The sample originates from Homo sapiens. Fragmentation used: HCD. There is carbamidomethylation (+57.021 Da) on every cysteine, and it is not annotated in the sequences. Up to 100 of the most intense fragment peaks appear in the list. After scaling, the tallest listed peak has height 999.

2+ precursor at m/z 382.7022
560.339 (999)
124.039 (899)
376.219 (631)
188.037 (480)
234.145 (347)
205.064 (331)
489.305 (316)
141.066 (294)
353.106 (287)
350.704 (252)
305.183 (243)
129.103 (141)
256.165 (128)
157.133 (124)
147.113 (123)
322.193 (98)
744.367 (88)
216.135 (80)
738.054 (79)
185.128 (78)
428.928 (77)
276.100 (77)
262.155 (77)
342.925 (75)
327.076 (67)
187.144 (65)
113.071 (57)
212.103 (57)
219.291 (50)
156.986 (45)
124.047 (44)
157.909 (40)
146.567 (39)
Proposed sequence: GM[Oxidation]AIAASK, 99%
Error: +0.0 ppm | Order not shown by the fragments: G1-M2
Marked peaks: 129.103 -> y1-18; 141.066 -> b2-64; 147.113 -> y1; 157.133 -> AI-28 internal; 185.128 -> AI internal; 205.064 -> b2; 212.103 -> b3-64; 216.135 -> y2-18; 234.145 -> y2; 256.165 -> AIA internal; 276.100 -> b3; 305.183 -> y3; 350.704 -> precursor-64^2; 376.219 -> y4; 489.305 -> y5; 560.339 -> y6